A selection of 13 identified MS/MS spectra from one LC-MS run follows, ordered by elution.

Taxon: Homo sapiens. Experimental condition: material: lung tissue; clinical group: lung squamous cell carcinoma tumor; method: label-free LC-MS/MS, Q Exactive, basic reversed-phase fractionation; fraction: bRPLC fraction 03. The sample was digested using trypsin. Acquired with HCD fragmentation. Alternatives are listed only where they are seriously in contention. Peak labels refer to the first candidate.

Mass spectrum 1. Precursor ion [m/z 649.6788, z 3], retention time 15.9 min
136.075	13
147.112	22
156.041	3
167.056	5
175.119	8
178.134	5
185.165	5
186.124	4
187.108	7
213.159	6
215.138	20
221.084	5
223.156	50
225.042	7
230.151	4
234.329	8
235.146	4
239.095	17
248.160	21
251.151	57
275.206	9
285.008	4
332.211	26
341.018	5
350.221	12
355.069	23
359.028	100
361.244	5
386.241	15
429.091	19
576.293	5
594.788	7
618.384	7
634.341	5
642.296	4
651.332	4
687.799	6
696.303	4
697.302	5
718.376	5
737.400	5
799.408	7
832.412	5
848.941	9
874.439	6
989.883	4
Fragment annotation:
y1	147.112
y2	248.160
y3	361.244
y5	618.384
y13++	799.408
y14++	848.941
b2	251.151
b3	350.221
y2-H2O	230.151
b3-H2O	332.211
a2	223.156
internal-LV-CO	185.165
internal-LV	213.159
internal-LT	215.138
imm Y	136.075
Candidate: HLVYESDKNKDEKLTK
Chance of being right: 0.90
Monoisotopic mass: 1946.0109 Da
Precursor error: +1.9 ppm
From protein: Reticulocalbin-1 (RCN1, Q15293)
Location: 287-302
Precursor neutral mass: 1946.015 Da
Order taken from the database: H1-L2, Y4-D11, E12-K13

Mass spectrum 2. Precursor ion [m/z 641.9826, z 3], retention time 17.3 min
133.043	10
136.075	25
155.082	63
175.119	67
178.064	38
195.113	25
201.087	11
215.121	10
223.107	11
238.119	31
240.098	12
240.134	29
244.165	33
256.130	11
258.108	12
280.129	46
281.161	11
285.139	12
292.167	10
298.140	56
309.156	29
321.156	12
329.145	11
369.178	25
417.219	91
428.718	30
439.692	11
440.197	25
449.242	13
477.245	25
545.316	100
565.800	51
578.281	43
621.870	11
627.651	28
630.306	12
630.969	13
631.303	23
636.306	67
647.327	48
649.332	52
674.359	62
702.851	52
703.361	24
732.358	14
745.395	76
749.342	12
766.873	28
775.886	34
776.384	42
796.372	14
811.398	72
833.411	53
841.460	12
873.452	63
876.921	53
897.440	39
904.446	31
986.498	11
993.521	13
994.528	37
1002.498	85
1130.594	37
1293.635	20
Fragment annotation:
y1	175.119
y4	417.219
y5	545.316
y6	674.359
y7	745.395
y8	873.452
y9	1002.498
y10	1130.594
y10++	565.800
y11++	647.327
y13++	775.886
y14++	811.398
y15++	876.921
y8-NH3++	428.718
y12-NH3++	702.851
y13-H2O++	766.873
b2-H2O	285.139
parent-NH3+++	636.306
internal-AE	201.087
internal-EQ-H2O	240.098
internal-EQ	258.108
internal-YK	292.167
internal-AEQ	329.145
imm Y	136.075
y13++ 13C	776.384
Candidate: [Carbamyl]-KMAEQYKEQAEKGNAR
Chance of being right: 0.99
Monoisotopic mass: 1922.9269 Da
Precursor error: -0.5 ppm
From protein: Myosin-11 (MYH11, P35749)
Location: 1863-1878
Precursor neutral mass: 1922.926 Da
Order taken from the database: E4-Q5, G13-A15

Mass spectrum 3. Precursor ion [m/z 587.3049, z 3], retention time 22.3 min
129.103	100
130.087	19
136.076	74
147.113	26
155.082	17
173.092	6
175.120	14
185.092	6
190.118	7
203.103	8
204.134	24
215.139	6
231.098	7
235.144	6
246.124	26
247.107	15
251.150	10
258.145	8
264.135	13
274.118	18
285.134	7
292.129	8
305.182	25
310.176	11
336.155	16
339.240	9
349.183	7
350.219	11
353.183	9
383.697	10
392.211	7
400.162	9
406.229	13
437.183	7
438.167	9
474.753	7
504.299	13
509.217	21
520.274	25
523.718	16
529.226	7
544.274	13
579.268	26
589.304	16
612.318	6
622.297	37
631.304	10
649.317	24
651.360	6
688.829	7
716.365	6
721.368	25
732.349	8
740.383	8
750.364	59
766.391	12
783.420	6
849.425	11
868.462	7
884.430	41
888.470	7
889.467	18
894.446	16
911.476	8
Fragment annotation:
y1	147.113
y2	204.134
y3	305.182
y4	406.229
y5	520.274
y6	649.317
y7	750.364
y8	849.425
y12++	688.829
b6	783.420
b6++	392.211
b7	911.476
y1-H2O	129.103
y1-NH3	130.087
y6-H2O	631.304
y7-H2O	732.349
b4-NH3	504.299
b5-NH3	651.360
b6-NH3	766.391
b6-NH3++	383.697
b7-NH3	894.446
internal-VLH	350.219
internal-HFD	400.162
Candidate: [Carbamyl]-KVLHFDQVTENTTGK
Chance of being right: 0.99
Monoisotopic mass: 1758.8901 Da
Precursor error: +1.6 ppm
From protein: Serpin B3 (SERPINB3, P29508)
Location: 55-69
Precursor neutral mass: 1758.893 Da
Order taken from the database: K1-L3, H4-D6

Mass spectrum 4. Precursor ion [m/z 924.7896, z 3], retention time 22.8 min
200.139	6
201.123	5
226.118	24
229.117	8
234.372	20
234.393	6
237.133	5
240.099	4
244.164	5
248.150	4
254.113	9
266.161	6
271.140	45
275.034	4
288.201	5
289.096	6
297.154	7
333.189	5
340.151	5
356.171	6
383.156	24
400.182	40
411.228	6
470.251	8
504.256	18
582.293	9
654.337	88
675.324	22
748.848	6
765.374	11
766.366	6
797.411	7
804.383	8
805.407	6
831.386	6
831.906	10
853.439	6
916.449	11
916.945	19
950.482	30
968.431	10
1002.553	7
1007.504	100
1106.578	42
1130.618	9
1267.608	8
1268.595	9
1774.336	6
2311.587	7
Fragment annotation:
y2	333.189
y3	470.251
y5	654.337
y8	950.482
y9	1007.504
y9++	504.256
y10	1106.578
b2	271.140
b3	400.182
y6-NH3	765.374
b2-NH3	254.113
b3-NH3	383.156
b5-H2O	582.293
internal-VT	201.123
internal-QP	226.118
internal-VE	229.117
internal-VH	237.133
internal-HK	266.161
internal-C[Carbamidomethyl]Q	289.096
internal-PAQ	297.154
Candidate: [Carbamyl]-QVEVTVHKGDEC[Carbamidomethyl]QLVGPAQPSHWK
Chance of being right: 0.90
Monoisotopic mass: 2771.3449 Da
Precursor error: +0.7 ppm
From protein: Plectin (PLEC, Q15149)
Location: 954-977
Precursor neutral mass: 2771.347 Da
Order taken from the database: Q1-V2, V4-L14, P17-Q19, P20-S21, W23-K24

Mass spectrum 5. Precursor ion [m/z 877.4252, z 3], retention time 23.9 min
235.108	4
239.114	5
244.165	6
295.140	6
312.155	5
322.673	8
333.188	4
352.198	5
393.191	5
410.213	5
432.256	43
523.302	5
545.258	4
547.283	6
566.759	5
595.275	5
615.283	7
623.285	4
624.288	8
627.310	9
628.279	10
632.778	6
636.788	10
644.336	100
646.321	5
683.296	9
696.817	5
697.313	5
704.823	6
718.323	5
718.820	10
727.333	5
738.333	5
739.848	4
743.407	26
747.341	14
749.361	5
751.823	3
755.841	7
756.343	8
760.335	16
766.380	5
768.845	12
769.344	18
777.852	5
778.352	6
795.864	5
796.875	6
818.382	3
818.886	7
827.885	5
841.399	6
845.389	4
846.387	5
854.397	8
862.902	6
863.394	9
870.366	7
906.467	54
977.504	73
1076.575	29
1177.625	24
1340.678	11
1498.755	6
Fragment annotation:
y3	333.188
y4	432.256
y5	547.283
y6	644.336
y6++	322.673
y7	743.407
y8	906.467
y9	977.504
y10	1076.575
y11	1177.625
y12	1340.678
y14	1498.755
b3	410.213
b4	523.302
b6	766.380
b9++	566.759
b10++	595.275
b12++	727.333
b13++	777.852
b15++	862.902
y6-NH3	627.310
b3-NH3	393.191
b6-NH3	749.361
b7-NH3	863.394
b11-H2O++	636.788
b12-H2O++	718.323
b12-NH3++	718.820
b13-H2O++	768.845
b13-NH3++	769.344
b14-H2O++	818.382
b15-NH3++	854.397
internal-AY	235.108
internal-TH	239.114
internal-VPD	312.155
internal-THI	352.198
b13++ 13C	778.352
Candidate: [Carbamyl]-KTHIQDNHDGTYTVAYVPDVTGR
Chance of being right: 0.99
Monoisotopic mass: 2629.2521 Da
Precursor error: +0.6 ppm
From protein: Filamin-A (FLNA, P21333)
Location: 1593-1615
Precursor neutral mass: 2629.254 Da
Order taken from the database: K1-H3, Q5-D6, N7-D9, T21-R23

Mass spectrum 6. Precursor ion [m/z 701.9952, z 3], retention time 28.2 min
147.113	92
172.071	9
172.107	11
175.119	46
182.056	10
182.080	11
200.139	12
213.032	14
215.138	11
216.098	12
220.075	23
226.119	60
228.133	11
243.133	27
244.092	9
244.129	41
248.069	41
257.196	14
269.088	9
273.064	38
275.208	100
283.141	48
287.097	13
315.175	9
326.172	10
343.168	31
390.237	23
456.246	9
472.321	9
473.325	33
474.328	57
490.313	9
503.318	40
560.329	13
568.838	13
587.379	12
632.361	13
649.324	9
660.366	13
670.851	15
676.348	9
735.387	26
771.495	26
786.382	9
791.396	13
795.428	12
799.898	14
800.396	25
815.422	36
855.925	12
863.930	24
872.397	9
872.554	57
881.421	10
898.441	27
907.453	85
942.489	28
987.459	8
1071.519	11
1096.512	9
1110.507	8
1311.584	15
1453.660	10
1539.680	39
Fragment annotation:
y1	147.113
y2	275.208
y3	390.237
y4	503.318
y5	632.361
y6	795.428
y7	942.489
y8	1071.519
y10++	670.851
y11++	735.387
y12++	799.898
y13++	863.930
y14++	907.453
y15++	987.459
y2-H2O	257.196
y12-NH3++	791.396
y14-H2O++	898.441
b2-H2O	273.064
y12++ 13C	800.396
Candidate: [Carbamyl]-SC[Carbamidomethyl]SQEERIEFYELDKK
Chance of being right: 0.99
Monoisotopic mass: 2102.9579 Da
Precursor error: +2.8 ppm
From protein: Phosphomannomutase 2 (PMM2, O15305)
Location: 135-150
Precursor neutral mass: 2102.964 Da
Order taken from the database: R7-I8

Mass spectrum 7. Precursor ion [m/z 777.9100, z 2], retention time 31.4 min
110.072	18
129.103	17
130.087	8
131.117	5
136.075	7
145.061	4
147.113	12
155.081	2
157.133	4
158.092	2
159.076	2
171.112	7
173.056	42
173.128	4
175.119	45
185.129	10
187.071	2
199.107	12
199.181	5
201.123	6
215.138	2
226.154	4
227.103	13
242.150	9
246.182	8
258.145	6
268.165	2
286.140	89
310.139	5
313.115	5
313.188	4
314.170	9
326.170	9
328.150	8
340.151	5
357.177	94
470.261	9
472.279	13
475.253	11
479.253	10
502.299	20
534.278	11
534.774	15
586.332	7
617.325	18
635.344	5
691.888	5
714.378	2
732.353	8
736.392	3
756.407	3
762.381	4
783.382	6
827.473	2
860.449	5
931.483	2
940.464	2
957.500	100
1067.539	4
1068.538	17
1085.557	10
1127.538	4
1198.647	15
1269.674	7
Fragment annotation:
y1	175.119
y4	502.299
y5	617.325
y6	732.353
y7	860.449
y8	957.500
y8++	479.253
y9	1085.557
y10	1198.647
y11	1269.674
y11++	635.344
y12++	691.888
b1	173.056
b2	286.140
b3	357.177
b4	470.261
y1-NH3	158.092
y9-H2O	1067.539
y9-NH3	1068.538
y9-H2O++	534.278
y9-NH3++	534.774
a1	145.061
a2	258.145
internal-LA-CO	157.133
internal-LA	185.129
internal-PK	226.154
internal-LQ	242.150
internal-ALQ	313.188
Candidate: [Carbamyl]-ELALQPKDDIVDR
Chance of being right: 0.99
Monoisotopic mass: 1553.8049 Da
Precursor error: +0.3 ppm
From protein: Glycine--tRNA ligase (GARS1, P41250)
Location: 109-121
Precursor neutral mass: 1553.805 Da
Order taken from the database: I10-D12

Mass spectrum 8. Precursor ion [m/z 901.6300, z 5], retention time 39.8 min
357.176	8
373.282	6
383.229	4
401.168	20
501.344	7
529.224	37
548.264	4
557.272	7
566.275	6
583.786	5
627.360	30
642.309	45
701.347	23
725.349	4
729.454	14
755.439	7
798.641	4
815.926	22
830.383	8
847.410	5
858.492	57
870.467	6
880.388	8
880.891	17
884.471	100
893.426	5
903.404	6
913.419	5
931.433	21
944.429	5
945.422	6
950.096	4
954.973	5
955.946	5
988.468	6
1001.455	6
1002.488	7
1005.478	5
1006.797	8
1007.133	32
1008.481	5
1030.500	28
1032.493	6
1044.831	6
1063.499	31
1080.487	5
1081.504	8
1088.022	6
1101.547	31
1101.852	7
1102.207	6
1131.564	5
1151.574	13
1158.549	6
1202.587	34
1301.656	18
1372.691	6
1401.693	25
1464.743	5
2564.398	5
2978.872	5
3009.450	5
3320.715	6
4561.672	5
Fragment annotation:
y5	627.360
y6	755.439
y7	870.467
y9	1101.547
y11	1301.656
y12	1464.743
y16++	954.973
y18++	1088.022
y25+++	1007.133
y26+++	1044.831
b7	830.383
b8	931.433
b9	1030.500
b10	1131.564
b10++	566.275
b11	1202.587
b13	1372.691
b8-H2O	913.419
b10-H2O++	557.272
Candidate: ALC[Carbamidomethyl]DRDVTVTAIGIGDMFHEKHESEN[Deamidated]LYSIAC[Carbamidomethyl]DKPQQVR
Chance of being right: 0.85
Close rivals: something else, probability 0.15
Monoisotopic mass: 4503.1257 Da
Precursor error: -2.7 ppm
From protein: Collagen alpha-2(VI) chain (COL6A2, P12110)
Location: 746-784
Precursor neutral mass: 4503.114 Da
Order taken from the database: A1-V7, I12-G13, G15-K21, H22-E23, S24-L27, S29-I30, A31-C32, P35-R39

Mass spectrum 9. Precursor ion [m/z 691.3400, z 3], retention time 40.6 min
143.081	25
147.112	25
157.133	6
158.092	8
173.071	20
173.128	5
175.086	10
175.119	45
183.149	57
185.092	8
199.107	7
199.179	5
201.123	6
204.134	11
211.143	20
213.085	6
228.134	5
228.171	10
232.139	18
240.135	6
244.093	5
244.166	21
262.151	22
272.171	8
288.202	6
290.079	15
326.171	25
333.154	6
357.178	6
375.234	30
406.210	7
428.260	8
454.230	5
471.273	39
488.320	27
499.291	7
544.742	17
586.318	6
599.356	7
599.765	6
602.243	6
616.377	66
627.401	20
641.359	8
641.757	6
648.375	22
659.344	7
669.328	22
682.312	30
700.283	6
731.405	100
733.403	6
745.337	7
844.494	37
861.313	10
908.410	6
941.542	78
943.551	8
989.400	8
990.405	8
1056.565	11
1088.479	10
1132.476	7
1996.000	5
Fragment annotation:
y1	175.119
y2	262.151
y3	375.234
y4	488.320
y5	616.377
y6	731.405
y7	844.494
y8	941.542
y8++	471.273
y9	1056.565
b1	143.081
y1-NH3	158.092
y5-NH3	599.356
internal-IS-CO	173.128
internal-PL-CO	183.149
internal-DP-CO	185.092
internal-IS	201.123
internal-PL	211.143
internal-DP	213.085
internal-DQ	244.093
internal-DPL	326.171
internal-LDQ	357.178
internal-PLDQ	454.230
Candidate: [Carbamyl]-VKKDDEEEDPLDQLISR
Chance of being right: 0.99
Monoisotopic mass: 2071.0069 Da
Precursor error: -4.2 ppm
From protein: Cytochrome c oxidase assembly factor 4 homolog, mitochondrial (COA4, Q9NYJ1)
Location: 15-31
Precursor neutral mass: 2070.998 Da
Order taken from the database: K2-E8

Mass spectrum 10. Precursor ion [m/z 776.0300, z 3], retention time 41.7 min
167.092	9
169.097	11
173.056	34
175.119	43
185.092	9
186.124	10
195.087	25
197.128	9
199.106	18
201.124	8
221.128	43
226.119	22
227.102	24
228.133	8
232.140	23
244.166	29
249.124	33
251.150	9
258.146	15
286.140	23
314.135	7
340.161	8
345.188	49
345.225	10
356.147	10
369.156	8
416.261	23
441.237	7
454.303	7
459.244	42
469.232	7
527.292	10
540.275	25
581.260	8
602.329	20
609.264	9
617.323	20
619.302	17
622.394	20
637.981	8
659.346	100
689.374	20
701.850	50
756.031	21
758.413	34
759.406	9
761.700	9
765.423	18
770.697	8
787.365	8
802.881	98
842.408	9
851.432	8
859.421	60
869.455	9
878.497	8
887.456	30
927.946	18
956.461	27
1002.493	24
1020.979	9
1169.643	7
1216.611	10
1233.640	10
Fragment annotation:
y1	175.119
y6	689.374
y6++	345.188
y8++	459.244
y12++	701.850
y14++	802.881
y15++	859.421
y16++	927.946
y17++	956.461
y17+++	637.981
y18++	1020.979
b1	173.056
b2	286.140
b5	609.264
y7-NH3	787.365
a2	258.146
Candidate: [Carbamyl]-ELEGHISDLQEDLDSERAAR
Chance of being right: 0.90
Monoisotopic mass: 2325.0833 Da
Precursor error: -6.5 ppm
From protein: Myosin-11 (MYH11, P35749)
Location: 1115-1134
Precursor neutral mass: 2325.068 Da
Order taken from the database: S7-D8, L9-D12, L13-D14, S15-A19

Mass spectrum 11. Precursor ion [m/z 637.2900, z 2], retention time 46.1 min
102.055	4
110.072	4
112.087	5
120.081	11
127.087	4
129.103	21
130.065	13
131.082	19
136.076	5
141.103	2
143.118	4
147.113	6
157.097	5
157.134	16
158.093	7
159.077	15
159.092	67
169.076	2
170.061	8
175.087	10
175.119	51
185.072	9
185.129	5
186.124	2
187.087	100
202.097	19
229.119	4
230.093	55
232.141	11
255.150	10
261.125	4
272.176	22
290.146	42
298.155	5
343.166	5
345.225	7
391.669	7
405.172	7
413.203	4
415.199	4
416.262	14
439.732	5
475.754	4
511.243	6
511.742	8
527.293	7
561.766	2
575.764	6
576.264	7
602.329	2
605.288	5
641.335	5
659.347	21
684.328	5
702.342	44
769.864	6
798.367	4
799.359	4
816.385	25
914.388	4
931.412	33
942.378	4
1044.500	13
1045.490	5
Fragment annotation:
y1	175.119
y2	290.146
y3	405.172
y5	605.288
y6	702.342
y7	816.385
y8	931.412
y9	1044.500
b1	230.093
y1-NH3	158.093
y6-H2O	684.328
y7-H2O	798.367
y7-NH3	799.359
y8-NH3	914.388
a1	202.097
internal-ID	229.119
internal-PTVD	413.203
imm R-NH3	112.087
imm W	159.092
Candidate: [Carbamyl]-WIDNPTVDDR
Chance of being right: 0.90
Monoisotopic mass: 1272.5735 Da
Precursor error: -6.3 ppm
From protein: Vinculin (VCL, P18206)
Location: 503-512
Precursor neutral mass: 1272.565 Da
Order taken from the database: T6-V7

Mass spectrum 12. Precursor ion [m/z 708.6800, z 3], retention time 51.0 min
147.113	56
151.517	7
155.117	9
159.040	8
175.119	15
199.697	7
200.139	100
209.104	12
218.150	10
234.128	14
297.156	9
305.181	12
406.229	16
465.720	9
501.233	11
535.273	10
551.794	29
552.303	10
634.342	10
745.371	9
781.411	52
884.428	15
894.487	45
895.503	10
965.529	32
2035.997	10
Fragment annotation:
y1	147.113
y2	218.150
y3	305.181
y4	406.229
y5	535.273
y6	634.342
y7	781.411
y8	894.487
y9	965.529
y10++	551.794
b1	159.040
y2-H2O	200.139
internal-HA	209.104
Candidate: [Carbamyl]-DAKDYADSIHAIFVETSAK
Chance of being right: 0.99
Monoisotopic mass: 2123.0171 Da
Precursor error: +0.5 ppm
From protein: Ras-related protein Rab-22A (RAB22A, Q9UL26)
Location: 132-150
Precursor neutral mass: 2123.018 Da
Order taken from the database: A2-I9

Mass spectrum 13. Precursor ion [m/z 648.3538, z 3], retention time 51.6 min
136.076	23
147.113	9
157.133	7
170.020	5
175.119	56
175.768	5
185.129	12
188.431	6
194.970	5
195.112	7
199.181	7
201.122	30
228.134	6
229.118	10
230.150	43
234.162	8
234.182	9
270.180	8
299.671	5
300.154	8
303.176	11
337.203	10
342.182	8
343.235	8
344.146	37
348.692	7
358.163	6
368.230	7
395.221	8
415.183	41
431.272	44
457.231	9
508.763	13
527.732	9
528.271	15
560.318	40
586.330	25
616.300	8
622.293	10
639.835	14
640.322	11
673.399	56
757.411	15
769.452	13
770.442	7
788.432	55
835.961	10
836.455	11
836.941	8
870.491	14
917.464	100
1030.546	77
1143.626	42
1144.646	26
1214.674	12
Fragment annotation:
y1	175.119
y2	303.176
y3	431.272
y4	560.318
y5	673.399
y5++	337.203
y6	788.432
y7	917.464
y8	1030.546
y9	1143.626
y10	1214.674
y14++	835.961
b5	616.300
b3-H2O	368.230
internal-LA-CO	157.133
internal-LA	185.129
internal-LD-CO	201.122
internal-LD	229.118
internal-DLA	300.154
internal-LDD	344.146
internal-LED	358.163
internal-DDLA	415.183
internal-LDDL	457.231
y14++ 13C	836.455
Candidate: [Carbamyl]-TKLDDLALLEDLEKQR
Chance of being right: 0.99
Monoisotopic mass: 1942.0371 Da
Precursor error: +1.3 ppm
From protein: Serine/threonine-protein kinase PRP4 homolog (PRP4K, Q13523)
Location: 98-113
Precursor neutral mass: 1942.040 Da
Order taken from the database: T1-K2, L3-D5